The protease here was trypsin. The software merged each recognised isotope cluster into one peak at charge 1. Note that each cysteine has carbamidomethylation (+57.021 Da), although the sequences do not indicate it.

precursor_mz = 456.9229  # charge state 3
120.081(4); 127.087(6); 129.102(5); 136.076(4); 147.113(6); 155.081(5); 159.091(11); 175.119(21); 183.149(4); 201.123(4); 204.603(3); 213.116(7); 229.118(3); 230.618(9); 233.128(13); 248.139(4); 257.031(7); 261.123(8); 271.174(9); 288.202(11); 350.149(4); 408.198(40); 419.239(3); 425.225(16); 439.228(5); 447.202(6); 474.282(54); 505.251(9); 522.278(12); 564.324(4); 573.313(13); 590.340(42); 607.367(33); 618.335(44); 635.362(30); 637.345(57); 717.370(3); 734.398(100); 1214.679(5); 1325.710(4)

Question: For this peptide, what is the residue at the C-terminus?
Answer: R = arginine.

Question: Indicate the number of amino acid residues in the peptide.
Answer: 10 residues long.

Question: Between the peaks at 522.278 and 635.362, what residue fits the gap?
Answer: The gap comes to 113.084. The residue that fits is leucine or isoleucine (L/I), residue mass 113.084.

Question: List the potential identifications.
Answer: [+26.0157]-QNRPIPYWIR, probable

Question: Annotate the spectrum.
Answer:
734.398 y5
637.345 y4
474.282 y3
618.335 b5-NH3
408.198 b3-NH3
607.367 a5
635.362 b5
175.119 y1
425.225 b3
233.128 int. PY-CO
522.278 b4
159.091 imm W
288.202 y2
505.251 b4-NH3
271.174 y2-NH3
261.123 int. PY
213.116 b3++
447.202 int. PYW
127.087 a1
1214.679 y9
155.081 b1
350.149 int. YW
136.076 imm Y
717.370 y5-NH3
204.603 b3-NH3++

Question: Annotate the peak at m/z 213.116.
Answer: The peak at m/z 213.116 is assigned to b3++, which represents the first 3 residues (QNR), charge 2+.

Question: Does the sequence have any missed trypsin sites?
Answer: None present.